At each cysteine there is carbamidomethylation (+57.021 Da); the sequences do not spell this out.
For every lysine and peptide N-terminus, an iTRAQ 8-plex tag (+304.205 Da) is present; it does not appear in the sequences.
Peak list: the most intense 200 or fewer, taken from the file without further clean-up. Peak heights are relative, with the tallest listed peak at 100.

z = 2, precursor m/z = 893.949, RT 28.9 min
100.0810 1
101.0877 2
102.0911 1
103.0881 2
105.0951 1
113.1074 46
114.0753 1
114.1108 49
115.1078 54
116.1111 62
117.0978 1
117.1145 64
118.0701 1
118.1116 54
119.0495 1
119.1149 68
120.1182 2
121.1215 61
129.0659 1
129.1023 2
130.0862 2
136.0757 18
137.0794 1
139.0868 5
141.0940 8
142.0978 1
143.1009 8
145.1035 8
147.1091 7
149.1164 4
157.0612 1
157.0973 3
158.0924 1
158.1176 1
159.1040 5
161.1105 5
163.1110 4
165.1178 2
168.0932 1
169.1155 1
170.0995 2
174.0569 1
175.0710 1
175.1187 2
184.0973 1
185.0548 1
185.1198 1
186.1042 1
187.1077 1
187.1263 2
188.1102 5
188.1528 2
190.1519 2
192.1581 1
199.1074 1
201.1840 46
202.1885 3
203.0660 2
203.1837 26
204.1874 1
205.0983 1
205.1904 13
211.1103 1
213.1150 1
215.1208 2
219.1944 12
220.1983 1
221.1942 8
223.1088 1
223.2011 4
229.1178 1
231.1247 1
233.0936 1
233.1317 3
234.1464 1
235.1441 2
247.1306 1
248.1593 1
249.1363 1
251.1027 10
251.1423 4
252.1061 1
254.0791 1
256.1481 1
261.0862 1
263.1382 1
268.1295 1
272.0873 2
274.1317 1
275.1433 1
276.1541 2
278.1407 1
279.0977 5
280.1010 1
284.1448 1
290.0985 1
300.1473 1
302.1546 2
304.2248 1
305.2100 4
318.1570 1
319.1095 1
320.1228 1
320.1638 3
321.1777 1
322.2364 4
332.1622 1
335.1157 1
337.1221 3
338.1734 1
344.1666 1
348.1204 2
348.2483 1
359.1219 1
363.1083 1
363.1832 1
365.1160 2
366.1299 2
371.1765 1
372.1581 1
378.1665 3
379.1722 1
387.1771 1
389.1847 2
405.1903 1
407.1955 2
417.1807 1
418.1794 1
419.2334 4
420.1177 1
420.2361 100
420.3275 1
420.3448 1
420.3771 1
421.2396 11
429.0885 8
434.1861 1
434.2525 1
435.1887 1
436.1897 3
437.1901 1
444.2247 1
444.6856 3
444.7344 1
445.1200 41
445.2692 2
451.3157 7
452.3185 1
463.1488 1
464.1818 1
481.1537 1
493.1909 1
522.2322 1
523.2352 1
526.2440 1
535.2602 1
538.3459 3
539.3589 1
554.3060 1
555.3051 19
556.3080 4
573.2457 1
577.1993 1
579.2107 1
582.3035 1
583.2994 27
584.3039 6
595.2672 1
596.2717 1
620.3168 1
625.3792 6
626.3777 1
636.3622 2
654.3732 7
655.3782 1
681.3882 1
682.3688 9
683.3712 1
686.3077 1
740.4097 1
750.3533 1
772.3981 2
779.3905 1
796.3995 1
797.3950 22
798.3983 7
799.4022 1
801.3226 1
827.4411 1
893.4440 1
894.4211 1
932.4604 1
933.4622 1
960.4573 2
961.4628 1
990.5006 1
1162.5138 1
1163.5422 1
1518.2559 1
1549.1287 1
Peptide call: DYVDYSDSSK, high, 99%
Formula: C64[13C]14H119N17[15N]2O28 | Monoisotopic mass: 1785.8882 Da | Intensity explained: 65% | Cleavages seen: 9 of 9 | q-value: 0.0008 | Observed mass: 1785.883 Da
Labelled peaks: 113.1074 reporter, 114.1108 reporter, 115.1078 reporter, 116.1111 reporter, 117.1145 reporter, 118.1116 reporter, 119.1149 reporter, 120.1182 reporter, 121.1215 reporter, 136.0757 immonium Y, 137.0794 immonium Y M+1, 272.0873 int. SDS-H2O, 290.0985 int. SDS, 305.2100 tag ion, 348.1204 int. DYS-H2O, 366.1299 int. DYS, 378.1665 int. YVD, 379.1722 int. YVD M+1, 420.2361 b1, 451.3157 y1, 452.3185 y1 M+1, 481.1537 int. DYSD, 538.3459 y2, 555.3051 a2, 556.3080 a2 M+1, 583.2994 b2, 584.3039 b2 M+1, 625.3792 y3, 626.3777 y3 M+1, 654.3732 a3, 655.3782 a3 M+1, 682.3688 b3, 683.3712 b3 M+1, 740.4097 y4, 779.3905 b4-H2O, 797.3950 b4, 798.3983 b4 M+1, 799.4022 b4 M+2, 827.4411 y5, 932.4604 a5, 933.4622 a5 M+1, 960.4573 b5, 961.4628 b5 M+1, 990.5006 y6, 1162.5138 b7

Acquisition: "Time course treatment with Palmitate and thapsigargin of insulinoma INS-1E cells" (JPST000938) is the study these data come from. In terms of species, the sample is from Rattus rattus. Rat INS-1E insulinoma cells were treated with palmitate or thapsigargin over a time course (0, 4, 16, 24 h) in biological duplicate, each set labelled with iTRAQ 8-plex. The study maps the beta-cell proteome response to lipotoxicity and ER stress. Recorded for this sample: material: INS-1E insulinoma cells; strain: INS-1E. The protein sample was treated with trypsin for digestion. The fragmentation method was HCD, and the measurements were made on LTQ Orbitrap Velos.